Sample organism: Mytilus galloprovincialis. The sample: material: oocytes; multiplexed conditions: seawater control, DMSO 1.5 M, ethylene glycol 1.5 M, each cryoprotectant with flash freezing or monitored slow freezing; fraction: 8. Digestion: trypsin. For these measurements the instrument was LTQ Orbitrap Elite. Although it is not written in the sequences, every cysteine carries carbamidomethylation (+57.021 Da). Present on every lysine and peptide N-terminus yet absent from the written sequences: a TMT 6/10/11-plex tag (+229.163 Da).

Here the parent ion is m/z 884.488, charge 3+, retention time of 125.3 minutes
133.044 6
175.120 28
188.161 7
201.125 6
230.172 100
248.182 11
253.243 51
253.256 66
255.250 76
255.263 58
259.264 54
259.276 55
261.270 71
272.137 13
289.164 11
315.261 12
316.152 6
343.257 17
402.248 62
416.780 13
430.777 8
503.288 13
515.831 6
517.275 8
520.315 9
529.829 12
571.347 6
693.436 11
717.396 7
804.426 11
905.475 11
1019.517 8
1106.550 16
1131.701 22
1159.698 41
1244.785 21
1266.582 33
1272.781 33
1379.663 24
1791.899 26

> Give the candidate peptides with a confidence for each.
- LCKPTTLLCSNTSSLDINR: 0.99

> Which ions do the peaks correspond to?
175.120 (y1); 289.164 (y2); 402.248 (y3); 517.275 (y4); 717.396 (y6); 804.426 (y7); 905.475 (y8); 1019.517 (y9); 1106.550 (y10); 1266.582 (y11); 1379.663 (y12); 1791.899 (y16); 343.257 (b1); 503.288 (b2); 430.777 (b3 2+); 529.829 (b5 2+); 1159.698 (b6); 1272.781 (b7); 693.436 (b8 2+); 272.137 (y2-NH3); 571.347 (b6-H2O 2+); 315.261 (a1); 1131.701 (a6); 1244.785 (a7); 316.152 (internal SLD); 133.044 (imm C(cam)); 230.172 (cleaved tag)

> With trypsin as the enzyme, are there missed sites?
Zero.

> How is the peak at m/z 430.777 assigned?
The peak at m/z 430.777 is assigned to b3 2+, which represents the first 3 residues (LCK), charge 2+.